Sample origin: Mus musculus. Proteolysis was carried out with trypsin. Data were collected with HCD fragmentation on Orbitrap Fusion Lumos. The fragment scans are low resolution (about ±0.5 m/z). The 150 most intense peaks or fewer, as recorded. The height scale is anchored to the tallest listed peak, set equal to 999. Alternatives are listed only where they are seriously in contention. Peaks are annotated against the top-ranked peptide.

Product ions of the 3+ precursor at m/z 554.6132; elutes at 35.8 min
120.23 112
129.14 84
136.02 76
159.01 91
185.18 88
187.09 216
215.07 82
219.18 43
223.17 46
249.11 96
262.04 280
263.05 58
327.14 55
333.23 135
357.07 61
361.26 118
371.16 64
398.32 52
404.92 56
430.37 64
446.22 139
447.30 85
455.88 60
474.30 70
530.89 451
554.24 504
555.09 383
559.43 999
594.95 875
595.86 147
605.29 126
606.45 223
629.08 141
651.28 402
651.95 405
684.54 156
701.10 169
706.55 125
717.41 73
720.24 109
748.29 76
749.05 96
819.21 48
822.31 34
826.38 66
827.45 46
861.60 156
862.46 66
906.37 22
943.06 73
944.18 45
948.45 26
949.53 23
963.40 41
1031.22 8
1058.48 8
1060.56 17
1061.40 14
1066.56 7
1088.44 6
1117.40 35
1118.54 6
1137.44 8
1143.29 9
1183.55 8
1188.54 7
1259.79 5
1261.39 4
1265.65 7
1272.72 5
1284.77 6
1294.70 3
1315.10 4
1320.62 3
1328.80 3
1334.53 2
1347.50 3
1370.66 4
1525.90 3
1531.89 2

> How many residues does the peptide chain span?
Number of residues: 18.

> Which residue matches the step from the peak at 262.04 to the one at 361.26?
A gap of 99.22 fits valine (V), residue mass 99.07.

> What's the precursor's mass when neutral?
The m/z less the proton mass (1.00728), all multiplied by 3, is 1660.818 Da.

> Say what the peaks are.
605.29 [y6]; 720.24 [y7]; 906.37 [y9]; 963.40 [y10]; 530.89 [y11²⁺]; 1117.40 [y12]; 559.43 [y12²⁺]; 1188.54 [y13]; 594.95 [y13²⁺]; 651.28 [y14²⁺]; 701.10 [y15²⁺]; 262.04 [b3]; 361.26 [b4]; 474.30 [b5]; 129.14 [y1-H2O]; 333.23 [a4]; 446.22 [a5]; 120.23 [Imm-F]; 1118.54 [y12 13C]

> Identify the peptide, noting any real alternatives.
GGFVLAGPGDADGASSRK (prob. 0.99)

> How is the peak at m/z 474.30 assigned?
The peak at m/z 474.30 is assigned to b5, which represents the first 5 residues (GGFVL), charge 1+.

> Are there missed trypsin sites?
The peptide has 1, after R17.

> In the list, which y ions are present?
y6, y7, y9, y10, y11, y12, y13, y14 and y15.